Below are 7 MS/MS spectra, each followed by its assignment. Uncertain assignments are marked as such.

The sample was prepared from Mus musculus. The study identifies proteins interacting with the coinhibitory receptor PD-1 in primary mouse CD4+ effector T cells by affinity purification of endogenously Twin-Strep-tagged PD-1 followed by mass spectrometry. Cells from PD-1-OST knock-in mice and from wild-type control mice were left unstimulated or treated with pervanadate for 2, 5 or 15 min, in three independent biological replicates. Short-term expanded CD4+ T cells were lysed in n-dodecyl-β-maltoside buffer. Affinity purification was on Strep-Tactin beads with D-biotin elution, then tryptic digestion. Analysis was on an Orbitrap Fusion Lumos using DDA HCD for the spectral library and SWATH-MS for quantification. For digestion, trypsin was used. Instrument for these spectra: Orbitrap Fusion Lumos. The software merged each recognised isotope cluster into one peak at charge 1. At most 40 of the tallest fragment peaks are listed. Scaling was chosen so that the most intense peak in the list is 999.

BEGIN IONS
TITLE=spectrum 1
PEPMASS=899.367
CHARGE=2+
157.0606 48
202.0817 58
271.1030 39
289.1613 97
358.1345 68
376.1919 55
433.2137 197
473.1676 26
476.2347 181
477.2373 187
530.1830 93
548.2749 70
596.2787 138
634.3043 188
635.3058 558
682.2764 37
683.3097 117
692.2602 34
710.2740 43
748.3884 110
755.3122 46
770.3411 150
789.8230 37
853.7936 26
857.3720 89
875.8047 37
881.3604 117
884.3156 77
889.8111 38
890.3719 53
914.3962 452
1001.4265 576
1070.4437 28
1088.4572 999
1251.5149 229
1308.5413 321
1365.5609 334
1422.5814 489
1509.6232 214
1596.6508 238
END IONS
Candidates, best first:
1) SNSSD(cam)APGEESSSETEK (confidence 35%)
2) anything else (confidence 65%)
Assignments:
202.0817	b2
271.1030	b3-H2O
358.1345	b4-H2O
530.1830	b5-H2O
755.3122	y14 2+
789.8230	y15-H2O 2+
1422.5814	y13
1509.6232	y14
1596.6508	y15

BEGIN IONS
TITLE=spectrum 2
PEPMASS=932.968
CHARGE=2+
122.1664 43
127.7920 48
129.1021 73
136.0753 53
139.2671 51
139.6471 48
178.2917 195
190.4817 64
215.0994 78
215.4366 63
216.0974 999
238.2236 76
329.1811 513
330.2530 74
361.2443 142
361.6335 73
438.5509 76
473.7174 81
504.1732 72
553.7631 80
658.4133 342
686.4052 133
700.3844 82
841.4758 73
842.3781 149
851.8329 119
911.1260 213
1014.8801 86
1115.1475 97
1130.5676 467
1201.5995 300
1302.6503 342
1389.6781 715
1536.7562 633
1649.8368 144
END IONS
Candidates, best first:
1) SQIFSTAS(fo)DNQPTVTIK (confidence 45%)
2) SQIFSTASDNQPT(fo)VTIK (confidence 40%)
3) anything else (confidence 15%)
Too few site-determining ions to place the modification firmly.
Assignments (best match):
129.1021	y1-H2O
216.0974	b2
329.1811	b3
361.2443	y3
658.4133	y6
1130.5676	y10
1201.5995	y11
1302.6503	y12
1389.6781	y13
1536.7562	y14
1649.8368	y15

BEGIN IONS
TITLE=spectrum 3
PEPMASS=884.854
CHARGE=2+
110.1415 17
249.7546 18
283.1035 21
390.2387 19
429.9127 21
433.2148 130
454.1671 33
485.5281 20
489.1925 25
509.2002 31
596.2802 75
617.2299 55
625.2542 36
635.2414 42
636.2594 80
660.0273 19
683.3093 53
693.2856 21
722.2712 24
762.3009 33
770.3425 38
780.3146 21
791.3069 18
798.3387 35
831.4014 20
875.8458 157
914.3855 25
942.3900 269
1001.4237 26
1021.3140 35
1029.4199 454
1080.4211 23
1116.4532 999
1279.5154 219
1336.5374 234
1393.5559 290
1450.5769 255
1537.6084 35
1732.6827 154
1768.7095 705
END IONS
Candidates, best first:
1) GSSSGGGYSSGSS(fo)SYGSGGR (confidence 50%)
2) GSSSGGGYSSGS(fo)SSYGSGGR (confidence 35%)
3) anything else (confidence 15%)
Too few site-determining ions to place the modification firmly.
Assignments (best match):
433.2148	y5
596.2802	y6
635.2414	b8-H2O
683.3093	y7
722.2712	b9-H2O
798.3387	y8
875.8458	p-H2O 2+
942.3900	y10
1029.4199	y11
1116.4532	y12
1279.5154	y13
1336.5374	y14
1393.5559	y15
1450.5769	y16
1537.6084	y17

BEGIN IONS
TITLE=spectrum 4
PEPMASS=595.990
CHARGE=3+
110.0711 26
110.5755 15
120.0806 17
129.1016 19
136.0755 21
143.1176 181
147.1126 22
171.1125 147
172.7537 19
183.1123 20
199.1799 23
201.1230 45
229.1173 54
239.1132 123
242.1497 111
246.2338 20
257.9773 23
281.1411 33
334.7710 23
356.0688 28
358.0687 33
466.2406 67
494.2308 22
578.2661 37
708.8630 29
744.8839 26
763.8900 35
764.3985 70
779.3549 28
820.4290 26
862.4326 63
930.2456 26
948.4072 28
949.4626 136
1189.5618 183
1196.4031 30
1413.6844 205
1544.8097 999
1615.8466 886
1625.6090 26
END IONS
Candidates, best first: unknown

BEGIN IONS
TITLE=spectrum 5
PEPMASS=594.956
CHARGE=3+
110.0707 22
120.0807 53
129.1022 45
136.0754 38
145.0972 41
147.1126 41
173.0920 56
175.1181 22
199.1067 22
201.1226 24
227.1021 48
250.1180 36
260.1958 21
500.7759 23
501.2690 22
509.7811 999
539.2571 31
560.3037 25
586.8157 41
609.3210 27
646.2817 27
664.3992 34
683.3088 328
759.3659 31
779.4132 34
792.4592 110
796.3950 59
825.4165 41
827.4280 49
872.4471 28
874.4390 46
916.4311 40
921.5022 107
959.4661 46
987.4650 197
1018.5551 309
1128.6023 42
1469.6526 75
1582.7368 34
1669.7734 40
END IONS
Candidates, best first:
1) RISIGGGS(fo)C(cam)AISGGYGSR (confidence 15%)
2) RIS(fo)IGGGSC(cam)AISGGYGSR (confidence 15%)
3) anything else (confidence 70%)
Too few site-determining ions to place the modification firmly.
Assignments (best match):
136.0754	Y immonium
175.1181	y1
539.2571	y5
683.3088	y7
796.3950	y8
916.4311	b9
959.4661	a10
987.4650	b10

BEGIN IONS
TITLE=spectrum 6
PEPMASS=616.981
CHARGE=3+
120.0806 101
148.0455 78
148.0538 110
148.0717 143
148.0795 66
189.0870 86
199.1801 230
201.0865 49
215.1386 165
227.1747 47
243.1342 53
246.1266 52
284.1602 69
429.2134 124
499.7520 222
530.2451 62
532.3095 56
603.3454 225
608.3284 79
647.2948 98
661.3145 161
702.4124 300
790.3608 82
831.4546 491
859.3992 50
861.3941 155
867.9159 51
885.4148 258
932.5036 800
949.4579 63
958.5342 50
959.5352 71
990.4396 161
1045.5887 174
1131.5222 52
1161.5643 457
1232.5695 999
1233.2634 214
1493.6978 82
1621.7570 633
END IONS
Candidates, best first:
1) LLGATVYAAESSSGAHSAR with an M+1 precursor (confidence 75%)
2) anything else (confidence 25%)
Assignments:
199.1801	a2
227.1747	b2
530.2451	y11 2+
647.2948	y13 2+
859.3992	y9
867.9159	y18 2+
1493.6978	y15
1621.7570	y17

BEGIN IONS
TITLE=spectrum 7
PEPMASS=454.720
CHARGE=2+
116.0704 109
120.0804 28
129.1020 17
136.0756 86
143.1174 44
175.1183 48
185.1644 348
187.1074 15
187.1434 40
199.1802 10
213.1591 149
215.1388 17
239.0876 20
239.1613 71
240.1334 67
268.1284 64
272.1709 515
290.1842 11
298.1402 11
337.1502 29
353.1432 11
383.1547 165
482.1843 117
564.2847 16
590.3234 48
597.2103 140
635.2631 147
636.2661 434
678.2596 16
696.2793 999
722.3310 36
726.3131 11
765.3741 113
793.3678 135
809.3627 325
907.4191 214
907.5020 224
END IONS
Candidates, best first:
1) VLVDEGSAP + a sodium ion in place of a proton (+21.982 Da) (site open) (confidence 90%)
Assignments:
116.0704	y1
185.1644	a2
187.1074	y2
213.1591	b2
482.1843	y5
597.2103	y6
696.2793	y7
722.3310	b7
765.3741	a8
793.3678	b8
809.3627	y8